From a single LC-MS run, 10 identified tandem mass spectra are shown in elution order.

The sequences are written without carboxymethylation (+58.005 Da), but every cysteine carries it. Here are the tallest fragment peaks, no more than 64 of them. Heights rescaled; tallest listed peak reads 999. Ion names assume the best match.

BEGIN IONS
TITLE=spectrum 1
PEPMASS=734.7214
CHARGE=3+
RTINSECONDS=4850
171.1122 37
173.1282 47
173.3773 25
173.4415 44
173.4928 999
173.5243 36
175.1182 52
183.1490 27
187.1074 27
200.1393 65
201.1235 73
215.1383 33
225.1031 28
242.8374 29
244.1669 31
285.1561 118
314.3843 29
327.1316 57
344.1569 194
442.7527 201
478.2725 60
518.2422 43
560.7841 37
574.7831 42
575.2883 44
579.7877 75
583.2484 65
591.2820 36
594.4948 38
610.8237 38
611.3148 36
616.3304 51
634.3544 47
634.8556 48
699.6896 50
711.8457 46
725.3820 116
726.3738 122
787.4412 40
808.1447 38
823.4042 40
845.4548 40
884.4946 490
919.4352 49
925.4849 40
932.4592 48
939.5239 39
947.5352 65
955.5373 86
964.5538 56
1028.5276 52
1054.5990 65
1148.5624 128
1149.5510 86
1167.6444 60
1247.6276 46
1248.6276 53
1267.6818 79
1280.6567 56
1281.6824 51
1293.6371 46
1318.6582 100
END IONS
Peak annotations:
- 175.1182: y1
- 787.4412: y7
- 884.4946: y8
- 442.7527: y8(2+)
- 955.5373: y9
- 478.2725: y9(2+)
- 1054.5990: y10
- 947.5352: y18(2+)
- 518.2422: b9(2+)
- 1148.5624: b10
- 574.7831: b10(2+)
- 1247.6276: b11
- 1318.6582: b12
- 575.2883: b10(2+) isotope
- 1248.6276: b11 isotope
Best match: FCGTFRPAPLVAPGNQVTLR (0.90)
Share of listed intensity explained: 30% | Precursor neutral mass: 2201.142 Da

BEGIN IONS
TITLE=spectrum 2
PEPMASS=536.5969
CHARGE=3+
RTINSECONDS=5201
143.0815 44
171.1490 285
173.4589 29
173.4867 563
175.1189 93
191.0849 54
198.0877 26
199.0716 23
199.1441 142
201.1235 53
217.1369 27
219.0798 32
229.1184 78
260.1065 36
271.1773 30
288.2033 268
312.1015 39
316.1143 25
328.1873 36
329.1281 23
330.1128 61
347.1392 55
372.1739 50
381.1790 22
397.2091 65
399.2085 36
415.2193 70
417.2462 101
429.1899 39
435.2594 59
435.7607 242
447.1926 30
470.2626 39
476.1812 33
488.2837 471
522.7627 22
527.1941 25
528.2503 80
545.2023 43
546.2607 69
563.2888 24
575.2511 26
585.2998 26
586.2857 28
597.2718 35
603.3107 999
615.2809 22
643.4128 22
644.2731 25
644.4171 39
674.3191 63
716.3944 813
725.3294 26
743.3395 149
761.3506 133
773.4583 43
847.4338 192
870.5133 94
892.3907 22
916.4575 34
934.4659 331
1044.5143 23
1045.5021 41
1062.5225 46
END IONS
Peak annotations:
- 175.1189: y1
- 288.2033: y2
- 417.2462: y3
- 488.2837: y4
- 603.3107: y5
- 716.3944: y6
- 847.4338: y7
- 934.4659: y8
- 1062.5225: y9
- 199.1441: b2
- 328.1873: b3
- 415.2193: b4
- 546.2607: b5
- 674.3191: b6
- 761.3506: b7
- 892.3907: b8
- 271.1773: y2-NH3
- 585.2998: y5-H2O
- 586.2857: y5-NH3
- 916.4575: y8-H2O
- 1044.5143: y9-H2O
- 1045.5021: y9-NH3
- 522.7627: y9-H2O(2+)
- 397.2091: b4-H2O
- 528.2503: b5-H2O
- 743.3395: b7-H2O
- 171.1490: a2
- 191.0849: int. SM-CO
- 201.1235: int. VE-CO
- 219.0798: int. SM
- 229.1184: int. VE
- 260.1065: int. MQ
- 316.1143: int. DAE
- 329.1281: int. SMQ-H2O
- 347.1392: int. SMQ
- 447.1926: int. VESM
- 476.1812: int. ESMQ
Best match: VVESMQSMLDAEIR (0.99)
Share of listed intensity explained: 75% | Precursor neutral mass: 1606.769 Da

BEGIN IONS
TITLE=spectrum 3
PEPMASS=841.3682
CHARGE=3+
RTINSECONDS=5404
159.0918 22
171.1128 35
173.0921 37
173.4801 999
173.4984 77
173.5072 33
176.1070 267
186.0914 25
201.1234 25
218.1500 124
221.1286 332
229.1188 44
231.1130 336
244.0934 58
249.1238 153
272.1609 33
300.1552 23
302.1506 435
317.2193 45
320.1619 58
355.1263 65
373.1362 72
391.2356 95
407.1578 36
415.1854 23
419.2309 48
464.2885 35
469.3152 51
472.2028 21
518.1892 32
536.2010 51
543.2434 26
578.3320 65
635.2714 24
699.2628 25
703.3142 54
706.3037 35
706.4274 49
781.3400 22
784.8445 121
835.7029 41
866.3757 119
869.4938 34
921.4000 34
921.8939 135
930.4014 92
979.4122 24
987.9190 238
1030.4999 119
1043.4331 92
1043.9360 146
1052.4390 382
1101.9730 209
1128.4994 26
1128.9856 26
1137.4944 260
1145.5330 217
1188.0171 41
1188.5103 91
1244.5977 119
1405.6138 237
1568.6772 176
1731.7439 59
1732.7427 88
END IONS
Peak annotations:
- 218.1500: y2
- 317.2193: y3
- 464.2885: y4
- 578.3320: y5
- 706.4274: y6
- 869.4938: y7
- 1030.4999: y8
- 1145.5330: y9
- 1244.5977: y10
- 1405.6138: y11
- 703.3142: y11(2+)
- 1568.6772: y12
- 784.8445: y12(2+)
- 1731.7439: y13
- 866.3757: y13(2+)
- 930.4014: y14(2+)
- 987.9190: y15(2+)
- 1052.4390: y16(2+)
- 1101.9730: y17(2+)
- 1137.4944: y18(2+)
- 1188.0171: y19(2+)
- 249.1238: b2
- 320.1619: b3
- 419.2309: b4
- 1188.5103: b19(2+)
- 201.1234: y2-NH3
- 1128.4994: y9-NH3
- 921.4000: y14-H2O(2+)
- 921.8939: y14-NH3(2+)
- 979.4122: y15-NH3(2+)
- 1043.4331: y16-H2O(2+)
- 1043.9360: y16-NH3(2+)
- 1128.9856: y18-NH3(2+)
- 231.1130: b2-H2O
- 302.1506: b3-H2O
- 221.1286: a2
- 391.2356: a4
- 835.7029: p-NH3(3+)
- 171.1128: int. AV
- 173.0921: int. TA
- 229.1188: int. VE
- 244.0934: int. DQ
- 272.1609: int. TAV
- 300.1552: int. AVE
- 355.1263: int. EDQ-H2O
- 373.1362: int. EDQ
- 407.1578: int. DQY
- 415.1854: int. AVED
- 472.2028: int. VEDQ
- 536.2010: int. EDQY
- 1732.7427: y13 isotope
Best match: FTAVEDQYYCVDCYKNFVAK (0.99)
Share of listed intensity explained: 77% | Precursor neutral mass: 2521.083 Da

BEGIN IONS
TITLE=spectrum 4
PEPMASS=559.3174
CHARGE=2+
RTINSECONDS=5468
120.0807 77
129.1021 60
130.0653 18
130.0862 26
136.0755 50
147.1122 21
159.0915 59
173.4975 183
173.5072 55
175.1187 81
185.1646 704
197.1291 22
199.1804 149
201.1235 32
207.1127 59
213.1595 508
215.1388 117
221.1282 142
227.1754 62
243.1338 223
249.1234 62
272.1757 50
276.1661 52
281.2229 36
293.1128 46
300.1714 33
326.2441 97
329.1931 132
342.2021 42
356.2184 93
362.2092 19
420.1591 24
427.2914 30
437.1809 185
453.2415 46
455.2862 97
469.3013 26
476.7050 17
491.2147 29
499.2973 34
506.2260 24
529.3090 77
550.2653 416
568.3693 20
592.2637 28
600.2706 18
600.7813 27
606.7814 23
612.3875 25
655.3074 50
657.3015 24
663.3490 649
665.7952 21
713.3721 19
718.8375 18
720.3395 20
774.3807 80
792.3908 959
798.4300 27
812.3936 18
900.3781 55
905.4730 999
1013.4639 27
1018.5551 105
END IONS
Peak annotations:
- 175.1187: y1
- 276.1661: y2
- 437.1809: y3
- 550.2653: y4
- 663.3490: y5
- 792.3908: y6
- 905.4730: y7
- 453.2415: y7(2+)
- 1018.5551: y8
- 213.1595: b2
- 326.2441: b3
- 455.2862: b4
- 568.3693: b5
- 420.1591: y3-NH3
- 774.3807: y6-H2O
- 185.1646: a2
- 427.2914: a4
- 199.1804: int. LI-CO
- 215.1388: int. IE-CO
- 227.1754: int. LI
- 243.1338: int. IE
- 356.2184: int. LIE
- 469.3013: int. LIEI
Best match: VLIEILCTR (0.99)
Share of listed intensity explained: 76% | Precursor neutral mass: 1116.620 Da

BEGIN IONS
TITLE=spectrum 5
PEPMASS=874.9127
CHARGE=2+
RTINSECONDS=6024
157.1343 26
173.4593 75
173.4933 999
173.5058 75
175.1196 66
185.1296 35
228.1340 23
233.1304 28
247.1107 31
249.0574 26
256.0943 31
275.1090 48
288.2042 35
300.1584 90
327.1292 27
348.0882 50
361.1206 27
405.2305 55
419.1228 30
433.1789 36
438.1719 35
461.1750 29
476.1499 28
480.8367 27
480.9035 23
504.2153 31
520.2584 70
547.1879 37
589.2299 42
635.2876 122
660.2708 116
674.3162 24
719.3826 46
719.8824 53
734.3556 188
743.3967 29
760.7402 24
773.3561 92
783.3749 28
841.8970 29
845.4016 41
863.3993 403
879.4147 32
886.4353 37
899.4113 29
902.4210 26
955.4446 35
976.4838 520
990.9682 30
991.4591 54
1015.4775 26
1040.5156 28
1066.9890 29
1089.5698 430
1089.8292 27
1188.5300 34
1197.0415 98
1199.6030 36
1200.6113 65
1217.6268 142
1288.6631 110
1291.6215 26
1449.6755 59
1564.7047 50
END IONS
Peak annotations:
- 175.1196: y1
- 405.2305: y3
- 520.2584: y4
- 635.2876: y5
- 734.3556: y6
- 863.3993: y7
- 976.4838: y8
- 1089.5698: y9
- 1217.6268: y10
- 1288.6631: y11
- 1449.6755: y12
- 1564.7047: y13
- 185.1296: b2
- 300.1584: b3
- 461.1750: b4
- 660.2708: b6
- 773.3561: b7
- 886.4353: b8
- 1015.4775: b9
- 1200.6113: y10-NH3
- 157.1343: a2
- 433.1789: a4
- 348.0882: int. ADC
- 361.1206: int. CAQ
- 419.1228: int. ADCA
- 476.1499: int. DCAQ
Best match: LADCAQLLEVDDMVR (0.99)
Share of listed intensity explained: 55% | Precursor neutral mass: 1747.811 Da

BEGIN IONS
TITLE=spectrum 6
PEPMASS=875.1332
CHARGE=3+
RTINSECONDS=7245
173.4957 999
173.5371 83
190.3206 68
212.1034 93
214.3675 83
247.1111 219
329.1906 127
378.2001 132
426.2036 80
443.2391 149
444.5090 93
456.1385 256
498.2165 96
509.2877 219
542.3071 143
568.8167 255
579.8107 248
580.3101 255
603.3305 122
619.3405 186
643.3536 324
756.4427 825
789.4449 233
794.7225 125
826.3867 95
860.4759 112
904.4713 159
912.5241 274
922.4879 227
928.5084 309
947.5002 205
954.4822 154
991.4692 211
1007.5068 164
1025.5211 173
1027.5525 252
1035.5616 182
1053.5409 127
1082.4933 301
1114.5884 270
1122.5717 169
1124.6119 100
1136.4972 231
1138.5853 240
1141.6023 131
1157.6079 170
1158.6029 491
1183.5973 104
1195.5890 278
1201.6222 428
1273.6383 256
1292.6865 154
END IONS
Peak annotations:
- 378.2001: y4
- 619.3405: y6
- 789.4449: y8
- 860.4759: y9
- 947.5002: y10
- 1158.6029: y12
- 579.8107: y12(2+)
- 1273.6383: y13
- 1025.5211: b10
- 1138.5853: b11
- 1141.6023: y12-NH3
- 1007.5068: b10-H2O
- 580.3101: y12(2+) isotope
Best match: GLGPIEEDTILVIDPNSAAVLQSSGK (0.90)
Share of listed intensity explained: 25% | Precursor neutral mass: 2622.378 Da
Probable second peptide in the scan: IPADVDPLTITSSLSSDGVLTVNGPR, 3+, precursor 875.46. Ions: y3 329.1906, y4 443.2391, y5 542.3071, y6 643.3536, y9 912.5241, b9 922.4879, y10 1027.5525, y11 1114.5884, y12 1201.6222

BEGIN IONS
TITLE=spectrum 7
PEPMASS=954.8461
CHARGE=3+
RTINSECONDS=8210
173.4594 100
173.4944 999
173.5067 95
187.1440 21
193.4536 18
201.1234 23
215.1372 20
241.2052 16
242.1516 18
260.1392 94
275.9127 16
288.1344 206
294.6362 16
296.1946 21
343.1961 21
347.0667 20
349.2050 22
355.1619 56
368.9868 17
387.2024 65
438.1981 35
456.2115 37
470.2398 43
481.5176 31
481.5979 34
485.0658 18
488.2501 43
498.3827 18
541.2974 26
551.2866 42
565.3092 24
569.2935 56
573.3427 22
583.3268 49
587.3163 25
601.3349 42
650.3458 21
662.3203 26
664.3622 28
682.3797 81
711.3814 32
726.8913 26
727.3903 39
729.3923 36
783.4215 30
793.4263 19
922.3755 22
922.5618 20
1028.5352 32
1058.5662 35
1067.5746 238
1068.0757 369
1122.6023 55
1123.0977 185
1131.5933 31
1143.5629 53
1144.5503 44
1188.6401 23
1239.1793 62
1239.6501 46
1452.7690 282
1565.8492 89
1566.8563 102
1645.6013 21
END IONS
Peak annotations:
- 349.2050: y3
- 587.3163: y5
- 1028.5352: y9
- 1143.5629: y10
- 1452.7690: y13
- 726.8913: y13(2+)
- 1565.8492: y14
- 783.4215: y14(2+)
- 1067.5746: y19(2+)
- 1131.5933: y20(2+)
- 288.1344: b2
- 387.2024: b3
- 488.2501: b4
- 601.3349: b5
- 729.3923: b6
- 1058.5662: y19-H2O(2+)
- 1122.6023: y20-H2O(2+)
- 1123.0977: y20-NH3(2+)
- 470.2398: b4-H2O
- 583.3268: b5-H2O
- 711.3814: b6-H2O
- 260.1392: a2
- 573.3427: a5
- 343.1961: int. TLQ
- 355.1619: int. QPE
- 456.2115: int. PEQT
- 569.2935: int. PEQTI
- 682.3797: int. PEQTIL
- 727.3903: y13(2+) isotope
- 1068.0757: y19(2+) isotope
- 1566.8563: y14 isotope
Best match: TWVTLQPEQTILPLVDEALQHTTTK (0.90)
Share of listed intensity explained: 56% | Precursor neutral mass: 2861.516 Da

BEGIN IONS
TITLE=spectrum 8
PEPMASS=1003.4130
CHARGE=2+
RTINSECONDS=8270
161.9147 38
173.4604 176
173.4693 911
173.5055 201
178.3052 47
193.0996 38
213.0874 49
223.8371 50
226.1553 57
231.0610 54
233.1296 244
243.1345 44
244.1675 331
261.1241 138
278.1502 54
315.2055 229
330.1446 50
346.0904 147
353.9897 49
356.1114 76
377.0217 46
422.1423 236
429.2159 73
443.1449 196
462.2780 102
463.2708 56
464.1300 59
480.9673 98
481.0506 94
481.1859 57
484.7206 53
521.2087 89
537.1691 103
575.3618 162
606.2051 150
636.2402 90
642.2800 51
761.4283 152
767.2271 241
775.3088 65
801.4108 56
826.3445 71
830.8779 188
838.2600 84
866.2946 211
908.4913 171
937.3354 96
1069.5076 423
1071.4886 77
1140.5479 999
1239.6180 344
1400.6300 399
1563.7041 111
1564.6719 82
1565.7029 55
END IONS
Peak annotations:
- 244.1675: y2
- 315.2055: y3
- 462.2780: y4
- 575.3618: y5
- 761.4283: y7
- 908.4913: y8
- 1069.5076: y9
- 1140.5479: y10
- 1239.6180: y11
- 1400.6300: y12
- 1563.7041: y13
- 830.8779: y14(2+)
- 231.0610: b2
- 346.0904: b3
- 443.1449: b4
- 606.2051: b5
- 767.2271: b6
- 866.2946: b7
- 937.3354: b8
- 226.1553: y2-H2O
- 213.0874: int. DP
- 233.1296: int. PY-CO
- 243.1345: int. EL
- 261.1241: int. PY
- 422.1423: int. PYC
- 521.2087: int. PYCV
- 537.1691: int. DPYC
Best match: DDDPYCVACFGELFAPK (0.99)
Share of listed intensity explained: 66% | Precursor neutral mass: 2004.811 Da

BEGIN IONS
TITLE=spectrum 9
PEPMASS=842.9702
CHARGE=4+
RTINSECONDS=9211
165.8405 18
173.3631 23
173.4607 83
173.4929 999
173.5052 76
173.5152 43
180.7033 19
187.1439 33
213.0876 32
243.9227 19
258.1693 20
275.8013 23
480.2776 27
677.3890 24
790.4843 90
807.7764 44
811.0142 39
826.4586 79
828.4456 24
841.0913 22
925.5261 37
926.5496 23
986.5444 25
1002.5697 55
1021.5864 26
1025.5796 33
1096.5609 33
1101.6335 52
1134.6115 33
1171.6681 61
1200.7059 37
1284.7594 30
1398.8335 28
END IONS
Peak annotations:
- 826.4586: y7
- 925.5261: y8
- 1171.6681: y10
- 1284.7594: y11
- 1134.6115: y21(2+)
- 790.4843: b8
- 1002.5697: b10
- 1101.6335: b11
- 1200.7059: b12
Best match: LPPNVVAVPDVVQASADADILIFVVPHQFIGK (0.90)
Share of listed intensity explained: 21% | Precursor neutral mass: 3367.852 Da

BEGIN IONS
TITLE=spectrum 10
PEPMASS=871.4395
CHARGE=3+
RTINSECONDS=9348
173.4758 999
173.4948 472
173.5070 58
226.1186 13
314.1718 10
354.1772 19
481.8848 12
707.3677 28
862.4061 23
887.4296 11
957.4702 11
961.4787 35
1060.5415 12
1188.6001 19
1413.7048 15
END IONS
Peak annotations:
- 862.4061: y7
- 961.4787: y8
- 1060.5415: y9
- 1188.6001: y10
- 1413.7048: y12
- 707.3677: y12(2+)
- 314.1718: b3
- 957.4702: b9
Best match: EALAQCVLAEIPQQVVGYFNAYK (0.90)
Share of listed intensity explained: 9% | Precursor neutral mass: 2611.297 Da

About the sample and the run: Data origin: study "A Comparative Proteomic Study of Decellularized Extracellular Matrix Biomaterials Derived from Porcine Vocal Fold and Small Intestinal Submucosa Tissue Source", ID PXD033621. The origin of the sample is Sus scrofa. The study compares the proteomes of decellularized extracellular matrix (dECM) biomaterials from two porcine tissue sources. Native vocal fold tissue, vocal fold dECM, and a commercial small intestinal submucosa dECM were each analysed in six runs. Enzyme used for proteolysis: trypsin. The measurements were made on Orbitrap Fusion.